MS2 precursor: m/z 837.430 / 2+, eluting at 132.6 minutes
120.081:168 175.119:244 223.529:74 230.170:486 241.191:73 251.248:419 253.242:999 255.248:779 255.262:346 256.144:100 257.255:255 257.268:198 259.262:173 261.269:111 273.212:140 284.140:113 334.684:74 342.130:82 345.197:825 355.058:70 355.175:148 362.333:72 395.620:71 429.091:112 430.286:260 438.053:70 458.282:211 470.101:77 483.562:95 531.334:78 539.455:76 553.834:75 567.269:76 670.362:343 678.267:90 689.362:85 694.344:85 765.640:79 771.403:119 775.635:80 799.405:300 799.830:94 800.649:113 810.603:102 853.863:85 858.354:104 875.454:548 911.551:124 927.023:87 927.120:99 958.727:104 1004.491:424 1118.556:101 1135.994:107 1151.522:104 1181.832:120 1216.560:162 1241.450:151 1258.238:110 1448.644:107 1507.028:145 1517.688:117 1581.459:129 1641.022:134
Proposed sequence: [+229.1629]-DIPDEPWAFQAR
Reliability: 90%
Calculated monoisotopic mass: 1672.8412 Da; Share of listed intensity explained: 35%; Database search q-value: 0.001; Precursor neutral mass: 1672.845 Da; Order not fixed by the main ion series: P3-D4, P6-A11
Assignments:
120.081 168 Imm-F
175.119 244 y1
223.529 74 none
230.170 486 cleaved tag
241.191 73 none
251.248 419 none
253.242 999 none
255.248 779 none
255.262 346 none
256.144 100 none
257.255 255 none
257.268 198 none
259.262 173 none
261.269 111 none
273.212 140 none
284.140 113 none
334.684 74 none
342.130 82 int PDE
345.197 825 b1
355.058 70 none
355.175 148 int PWA
362.333 72 none
395.620 71 none
429.091 112 none
430.286 260 a2
438.053 70 none
458.282 211 b2
470.101 77 none
483.562 95 none
531.334 78 none
539.455 76 none
553.834 75 none
567.269 76 none
670.362 343 b4
678.267 90 none
689.362 85 none
694.344 85 none
765.640 79 none
771.403 119 none
775.635 80 none
799.405 300 b5
799.830 94 none
800.649 113 none
810.603 102 none
853.863 85 none
858.354 104 none
875.454 548 y7
911.551 124 none
927.023 87 none
927.120 99 none
958.727 104 none
1004.491 424 y8
1118.556 101 none
1135.994 107 none
1151.522 104 none
1181.832 120 none
1216.560 162 none
1241.450 151 none
1258.238 110 none
1448.644 107 none
1507.028 145 none
1517.688 117 none
1581.459 129 none
1641.022 134 none

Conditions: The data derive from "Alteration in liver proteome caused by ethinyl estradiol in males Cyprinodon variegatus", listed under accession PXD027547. The sample originates from Cyprinodon variegatus. Sample conditions: run type: fraction series; material: liver; sex: male; TMT mix: 5 ethinyl estradiol 100 ng/L pools and 5 solvent control (DMSO) pools; time: 7 days exposure. The digesting enzyme was trypsin. Acquisition was done on LTQ Orbitrap Elite.